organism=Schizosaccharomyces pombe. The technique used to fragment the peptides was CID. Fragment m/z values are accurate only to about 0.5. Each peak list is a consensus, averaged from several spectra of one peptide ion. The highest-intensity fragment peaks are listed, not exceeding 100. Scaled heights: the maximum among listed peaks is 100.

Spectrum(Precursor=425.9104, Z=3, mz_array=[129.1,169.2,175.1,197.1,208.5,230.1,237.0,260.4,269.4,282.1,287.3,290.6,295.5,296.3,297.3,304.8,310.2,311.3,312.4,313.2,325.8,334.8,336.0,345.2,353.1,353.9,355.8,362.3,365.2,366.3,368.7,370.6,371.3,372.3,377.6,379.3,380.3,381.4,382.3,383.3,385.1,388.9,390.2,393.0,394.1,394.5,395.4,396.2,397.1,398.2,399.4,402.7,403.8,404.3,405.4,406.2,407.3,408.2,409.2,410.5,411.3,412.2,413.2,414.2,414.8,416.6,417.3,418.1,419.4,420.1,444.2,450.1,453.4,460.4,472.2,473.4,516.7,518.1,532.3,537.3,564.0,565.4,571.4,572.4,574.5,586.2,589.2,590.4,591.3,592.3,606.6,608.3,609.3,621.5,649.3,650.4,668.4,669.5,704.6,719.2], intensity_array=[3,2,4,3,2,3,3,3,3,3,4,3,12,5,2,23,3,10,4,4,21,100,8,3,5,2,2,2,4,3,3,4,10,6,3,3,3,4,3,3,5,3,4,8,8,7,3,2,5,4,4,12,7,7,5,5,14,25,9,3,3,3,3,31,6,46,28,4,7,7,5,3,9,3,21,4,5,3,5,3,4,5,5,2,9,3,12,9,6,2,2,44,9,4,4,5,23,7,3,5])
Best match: KPSHSAPVTPVR (99%)
Modified residues: none; Formula: C56H94N18O16; Theoretical neutral mass: 1274.7095 Da; Share of listed intensity explained: 43%; Bonds covered: 9 of 11; Order not fixed by the main ion series: P2-S3, P10-V11
Interpreted peaks: 175.1: y1 | 304.8: b6^2 | 313.2: b3 | 325.8: y6-H2O^2 | 334.8: y6^2 | 371.3: y3 | 402.7: b8^2 | 414.2: y8^2 | 453.4: b9^2 | 472.2: y4 | 473.4: y4 M+1 | 537.3: b5 | 571.4: y5 | 572.4: y5 M+1 | 574.5: y11^2 | 608.3: b6 | 609.3: b6 M+1 | 668.4: y6 | 669.5: y6 M+1